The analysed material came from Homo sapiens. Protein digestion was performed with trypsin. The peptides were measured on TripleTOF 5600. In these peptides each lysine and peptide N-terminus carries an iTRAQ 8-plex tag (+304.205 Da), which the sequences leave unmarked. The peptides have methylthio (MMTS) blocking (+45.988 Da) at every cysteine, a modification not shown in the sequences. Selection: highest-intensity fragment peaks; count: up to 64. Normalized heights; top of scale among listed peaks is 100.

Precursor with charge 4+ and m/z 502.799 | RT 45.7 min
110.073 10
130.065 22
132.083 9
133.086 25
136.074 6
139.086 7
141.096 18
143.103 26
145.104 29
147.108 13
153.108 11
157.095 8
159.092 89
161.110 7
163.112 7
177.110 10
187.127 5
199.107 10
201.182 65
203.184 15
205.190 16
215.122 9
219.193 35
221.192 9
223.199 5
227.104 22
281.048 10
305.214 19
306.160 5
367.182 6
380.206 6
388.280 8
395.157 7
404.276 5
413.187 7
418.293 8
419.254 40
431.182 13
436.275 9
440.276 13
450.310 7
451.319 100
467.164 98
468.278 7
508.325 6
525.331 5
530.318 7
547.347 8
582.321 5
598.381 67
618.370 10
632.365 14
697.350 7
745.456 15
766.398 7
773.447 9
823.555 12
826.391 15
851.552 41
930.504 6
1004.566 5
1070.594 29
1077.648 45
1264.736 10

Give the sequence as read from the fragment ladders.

A precursor at m/z 502.799 with charge 4+ means a neutral mass of 2007.167 Da.

The y series is read from the C-terminus and starts from water plus a proton (19.018):
y1 451.319: +432.301 = K(+304.21)
y2 598.381: +147.062 = F
y3 745.456: +147.075 = F
Mass difference, last y ion to MH+: 1262.72 = a stretch that the mass alone does not identify

b series, N-terminal end first, starting from the mass of a proton (1.007):
b1 419.254: +418.247 = N with the terminal +304.21
b2 851.552: +432.298 = K(+304.21)
b4 1077.648: +226.096 = a gap, perhaps E + P

Joining the ladders at b 1077.648 and y 745.456: 186.08 = W

The steps fix NK(226.096 Da)WFFK, where a mass stands for residues that they leave open.

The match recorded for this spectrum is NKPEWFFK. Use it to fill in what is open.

226.096: PE, 226.095 by calculation
Calculated mass 2007.171 Da; observed 2007.167 Da.

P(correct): 0.99
Annotated peaks: 159.092 imm(W); 305.214 cleaved tag; 419.254 b1; 451.319 y1; 530.318 b4-H2O²⁺; 598.381 y2; 632.365 b5²⁺; 745.456 y3; 823.555 a2; 851.552 b2; 1077.648 b4